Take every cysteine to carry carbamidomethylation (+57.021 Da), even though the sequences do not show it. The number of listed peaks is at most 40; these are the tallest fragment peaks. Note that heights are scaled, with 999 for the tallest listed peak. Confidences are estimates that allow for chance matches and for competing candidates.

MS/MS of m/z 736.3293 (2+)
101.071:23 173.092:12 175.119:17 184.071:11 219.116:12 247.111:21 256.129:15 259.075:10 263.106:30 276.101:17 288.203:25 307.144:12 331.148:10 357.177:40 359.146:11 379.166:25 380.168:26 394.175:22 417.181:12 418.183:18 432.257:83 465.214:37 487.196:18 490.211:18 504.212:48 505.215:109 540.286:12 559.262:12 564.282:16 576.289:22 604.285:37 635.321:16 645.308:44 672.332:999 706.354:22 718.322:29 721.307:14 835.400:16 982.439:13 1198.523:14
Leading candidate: ATTSEM(ox)EAAVASCK - 90%
PTMs: oxidation on M6
Mass error: +7.5 ppm
Matched intensity: 11%
Backbone bonds with an ion: 10 of 13
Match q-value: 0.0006
Protein's organism: Gallus gallus
Measured neutral mass: 1470.644 Da
Ions assigned:
  307.14 y2 +CK
  394.18 y3 +S
  465.21 y4 +A
  564.28 y5 +V
  635.32 y6 +A
  706.35 y7 +A
  835.40 y8 +E
  982.44 y9 +M(ox)
  1198.52 y11 +SE
  173.09 b2 +AT
  490.21 b5 +TSE
  256.13 b3-H2O

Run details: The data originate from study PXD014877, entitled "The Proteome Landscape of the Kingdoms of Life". The sample: organism: Gallus gallus; fraction: high-pH fraction 7. Protein cleavage by trypsin. The instrument in this experiment was Q Exactive; ions were fragmented by HCD.